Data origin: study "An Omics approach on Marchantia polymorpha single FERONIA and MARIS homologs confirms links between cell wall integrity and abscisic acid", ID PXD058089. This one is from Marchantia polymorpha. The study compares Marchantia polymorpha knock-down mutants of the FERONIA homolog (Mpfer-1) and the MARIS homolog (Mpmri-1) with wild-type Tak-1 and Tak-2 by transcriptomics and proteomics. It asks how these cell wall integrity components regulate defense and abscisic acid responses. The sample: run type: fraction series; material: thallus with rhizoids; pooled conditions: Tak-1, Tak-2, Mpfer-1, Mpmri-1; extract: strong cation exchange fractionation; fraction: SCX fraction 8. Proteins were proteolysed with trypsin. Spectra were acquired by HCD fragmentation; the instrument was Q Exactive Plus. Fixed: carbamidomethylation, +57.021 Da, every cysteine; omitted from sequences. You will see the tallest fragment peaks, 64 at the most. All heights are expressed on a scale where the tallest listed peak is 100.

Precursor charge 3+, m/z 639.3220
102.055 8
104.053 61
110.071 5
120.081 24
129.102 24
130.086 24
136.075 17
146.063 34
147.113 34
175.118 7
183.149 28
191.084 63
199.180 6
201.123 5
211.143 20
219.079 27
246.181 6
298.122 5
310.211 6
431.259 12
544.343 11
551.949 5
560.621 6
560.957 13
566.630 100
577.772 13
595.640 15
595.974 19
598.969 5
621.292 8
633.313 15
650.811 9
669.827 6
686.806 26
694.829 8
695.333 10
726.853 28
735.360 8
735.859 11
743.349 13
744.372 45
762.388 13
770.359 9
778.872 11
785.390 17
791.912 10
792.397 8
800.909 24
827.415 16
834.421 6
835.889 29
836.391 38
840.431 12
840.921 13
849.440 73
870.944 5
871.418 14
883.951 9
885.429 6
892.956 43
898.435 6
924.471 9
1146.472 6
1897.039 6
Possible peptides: {"MSPLVSTLNLYDIANVK plus a calcium ion in place of two protons (+37.947 Da), site not determined": "90%"}
Observed mass: 1914.944 Da
Matched peaks:
ion	m/z
y15³⁺	566.630
y15²⁺	849.440
a2	191.084
Imm-M	104.053
y13²⁺	744.372
y16²⁺	892.956
y1	147.113
int(PL-CO)	183.149
b2	219.079
y1-NH3	130.086
y1-H2O	129.102
y14²⁺	800.909
int(PL)	211.143
y16³⁺+i	595.974
Imm-Y	136.075
y16³⁺	595.640
p-H2O³⁺	633.313
y15-NH3²⁺	840.921
y15-H2O²⁺	840.431
y4	431.259
y13-NH3²⁺	735.859
y5	544.343
y14-H2O²⁺	791.912
y16-H2O²⁺	883.951
y13-H2O²⁺	735.360
y14-NH3²⁺	792.397
y2	246.181
int(PLV)	310.211
b3-H2O	298.122